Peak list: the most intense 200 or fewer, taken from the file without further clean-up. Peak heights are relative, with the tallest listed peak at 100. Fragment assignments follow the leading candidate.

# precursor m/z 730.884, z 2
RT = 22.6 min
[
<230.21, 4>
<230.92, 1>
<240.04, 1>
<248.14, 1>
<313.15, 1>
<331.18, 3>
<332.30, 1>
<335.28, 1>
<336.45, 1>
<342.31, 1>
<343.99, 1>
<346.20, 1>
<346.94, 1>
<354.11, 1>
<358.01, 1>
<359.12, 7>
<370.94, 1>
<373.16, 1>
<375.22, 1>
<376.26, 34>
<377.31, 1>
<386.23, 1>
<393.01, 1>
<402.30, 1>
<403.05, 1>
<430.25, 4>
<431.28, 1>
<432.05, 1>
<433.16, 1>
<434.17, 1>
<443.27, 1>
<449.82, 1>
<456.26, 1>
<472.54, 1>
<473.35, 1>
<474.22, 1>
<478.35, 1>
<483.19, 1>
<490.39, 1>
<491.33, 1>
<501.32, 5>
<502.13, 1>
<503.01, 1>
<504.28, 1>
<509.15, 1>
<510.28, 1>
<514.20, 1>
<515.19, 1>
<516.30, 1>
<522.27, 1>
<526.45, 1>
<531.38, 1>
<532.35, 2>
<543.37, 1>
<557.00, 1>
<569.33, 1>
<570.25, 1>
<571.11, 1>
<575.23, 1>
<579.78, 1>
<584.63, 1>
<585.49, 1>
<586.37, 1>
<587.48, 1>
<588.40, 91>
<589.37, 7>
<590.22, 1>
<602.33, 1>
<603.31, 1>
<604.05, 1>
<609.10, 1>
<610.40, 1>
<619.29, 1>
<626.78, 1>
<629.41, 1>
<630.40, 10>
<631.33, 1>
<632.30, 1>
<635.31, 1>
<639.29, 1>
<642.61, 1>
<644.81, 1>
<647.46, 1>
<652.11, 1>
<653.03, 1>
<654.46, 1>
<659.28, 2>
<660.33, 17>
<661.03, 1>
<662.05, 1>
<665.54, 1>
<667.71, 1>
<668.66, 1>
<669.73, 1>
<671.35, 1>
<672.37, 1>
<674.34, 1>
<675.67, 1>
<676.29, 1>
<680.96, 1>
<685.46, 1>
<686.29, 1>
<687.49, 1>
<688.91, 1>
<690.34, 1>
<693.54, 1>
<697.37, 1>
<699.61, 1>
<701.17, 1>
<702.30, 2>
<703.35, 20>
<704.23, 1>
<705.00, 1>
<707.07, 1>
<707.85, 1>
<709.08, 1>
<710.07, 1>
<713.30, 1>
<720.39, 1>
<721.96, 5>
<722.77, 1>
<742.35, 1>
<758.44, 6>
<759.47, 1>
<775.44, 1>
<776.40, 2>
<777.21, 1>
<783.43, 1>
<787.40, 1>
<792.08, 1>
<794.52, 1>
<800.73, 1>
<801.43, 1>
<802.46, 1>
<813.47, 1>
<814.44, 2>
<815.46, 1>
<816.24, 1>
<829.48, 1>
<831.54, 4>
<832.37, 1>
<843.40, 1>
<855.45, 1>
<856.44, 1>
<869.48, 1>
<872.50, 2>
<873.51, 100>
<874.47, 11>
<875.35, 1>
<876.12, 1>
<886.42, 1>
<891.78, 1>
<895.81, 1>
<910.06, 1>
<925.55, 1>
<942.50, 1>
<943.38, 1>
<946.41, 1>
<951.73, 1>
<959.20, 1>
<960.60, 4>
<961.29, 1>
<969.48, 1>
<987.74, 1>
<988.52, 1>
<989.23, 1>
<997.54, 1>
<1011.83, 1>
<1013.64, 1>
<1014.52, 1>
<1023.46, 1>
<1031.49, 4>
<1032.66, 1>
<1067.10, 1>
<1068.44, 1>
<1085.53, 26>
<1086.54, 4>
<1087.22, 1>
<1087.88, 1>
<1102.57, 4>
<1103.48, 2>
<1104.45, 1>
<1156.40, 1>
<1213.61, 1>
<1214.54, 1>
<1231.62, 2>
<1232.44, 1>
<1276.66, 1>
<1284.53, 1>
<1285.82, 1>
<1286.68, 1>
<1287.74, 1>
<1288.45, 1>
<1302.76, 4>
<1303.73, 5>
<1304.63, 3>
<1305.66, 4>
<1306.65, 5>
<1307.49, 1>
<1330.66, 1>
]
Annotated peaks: 376.26 is y1; 588.40 is y3; 703.35 is y4; 831.54 is y5; 960.60 is y6; 1031.49 is y7; 1102.57 is y8; 359.12 is b1; 430.25 is b2; 501.32 is b3; 630.40 is b4; 758.44 is b5; 873.51 is b6; 1085.53 is b8; 331.18 is a1; 721.96 is precursor-H2O++; 377.31 is y1 iso1; 431.28 is b2 iso1; 502.13 is b3 iso1; 589.37 is y3 iso1; 631.33 is b4 iso1; 704.23 is y4 iso1; 759.47 is b5 iso1; 832.37 is y5 iso1; 874.47 is b6 iso1; 1032.66 is y7 iso1; 1086.54 is b8 iso1; 1103.48 is y8 iso1
Match: [TMT6plex]-EAAEQDPDK[TMT6plex], 0.99
Molecular formula: C56[13C]8H103N13[15N]2O23; Share of listed intensity explained: 76%; Bonds covered: 7 of 8; Protein's organism: Mus musculus; Observed mass: 1459.753 Da; Order not shown by the fragments: P7-D8

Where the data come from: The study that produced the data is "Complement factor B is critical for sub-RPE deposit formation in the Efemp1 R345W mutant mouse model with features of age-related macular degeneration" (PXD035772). Organism(s): Mus musculus. Digested with trypsin. The instrument in this experiment was Orbitrap Fusion Lumos; ions were fragmented by CID. The fragment scans are low resolution (about ±0.5 m/z).